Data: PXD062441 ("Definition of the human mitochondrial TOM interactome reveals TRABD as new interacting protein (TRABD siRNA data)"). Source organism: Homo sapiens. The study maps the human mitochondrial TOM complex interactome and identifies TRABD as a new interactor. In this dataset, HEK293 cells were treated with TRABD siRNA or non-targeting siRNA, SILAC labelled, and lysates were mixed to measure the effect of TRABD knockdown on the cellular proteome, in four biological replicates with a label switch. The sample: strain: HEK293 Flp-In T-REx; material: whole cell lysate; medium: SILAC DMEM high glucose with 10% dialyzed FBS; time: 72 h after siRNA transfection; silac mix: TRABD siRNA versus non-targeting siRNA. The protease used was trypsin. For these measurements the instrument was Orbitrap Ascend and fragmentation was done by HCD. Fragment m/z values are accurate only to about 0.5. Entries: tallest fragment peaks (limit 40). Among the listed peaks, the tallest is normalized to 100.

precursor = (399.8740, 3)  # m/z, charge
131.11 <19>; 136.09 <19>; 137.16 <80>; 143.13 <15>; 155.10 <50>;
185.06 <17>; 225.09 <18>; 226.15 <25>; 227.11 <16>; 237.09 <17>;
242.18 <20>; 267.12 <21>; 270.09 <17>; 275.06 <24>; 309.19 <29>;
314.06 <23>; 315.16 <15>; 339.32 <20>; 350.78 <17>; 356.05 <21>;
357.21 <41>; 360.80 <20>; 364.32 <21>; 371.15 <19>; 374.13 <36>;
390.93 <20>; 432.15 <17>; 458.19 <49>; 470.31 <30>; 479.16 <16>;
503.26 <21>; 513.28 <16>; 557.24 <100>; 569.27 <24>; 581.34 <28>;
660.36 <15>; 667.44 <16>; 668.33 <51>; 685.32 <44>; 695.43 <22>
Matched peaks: 137.16 = y1-H2O, 155.10 = y1, 237.09 = b2, 270.09 = y2, 357.21 = y3, 374.13 = b3, 470.31 = y4, 503.26 = b4, 513.28 = b9-H2O^2, 581.34 = y5-NH3, 695.43 = y6
Candidates, best first:
1) VHHEPQLSDK(+8) | 0.99
Formula: C45[13C]6H80N14[15N]2O17
Calculated mass: 1196.6029 Da
Explained intensity: 33%
Bond coverage: 7 of 9
Organism: Homo sapiens
Precursor neutral mass: 1196.600 Da
Order taken from the database: V1-H2, P5-Q6